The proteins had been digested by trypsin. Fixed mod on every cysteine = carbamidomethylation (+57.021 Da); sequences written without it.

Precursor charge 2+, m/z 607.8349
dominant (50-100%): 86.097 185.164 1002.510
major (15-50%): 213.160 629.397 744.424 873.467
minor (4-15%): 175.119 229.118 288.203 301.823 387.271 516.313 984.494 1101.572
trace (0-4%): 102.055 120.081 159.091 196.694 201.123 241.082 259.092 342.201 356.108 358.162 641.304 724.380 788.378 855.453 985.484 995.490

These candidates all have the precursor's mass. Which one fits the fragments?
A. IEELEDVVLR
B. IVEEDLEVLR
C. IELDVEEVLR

B; IVEEDLEVLR. The b and y ion matches total 4 for A, 11 for B and 6 for C.

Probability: 99%
Peaks accounted for: 1002.510: y8, 185.164: a2, 86.097: imm. L/I, 873.467: y7, 213.160: b2, 744.424: y6, 629.397: y5, 1101.572: y9, 516.313: y4, 984.494: y8-18, 387.271: y3, 175.119: y1, 229.118: int VE, 288.203: y2, 201.123: int VE-28, 342.201: b3, 241.082: int EE-18, 855.453: y7-18, 358.162: int VEE, 259.092: int EE, 102.055: imm. E, 985.484: y8-17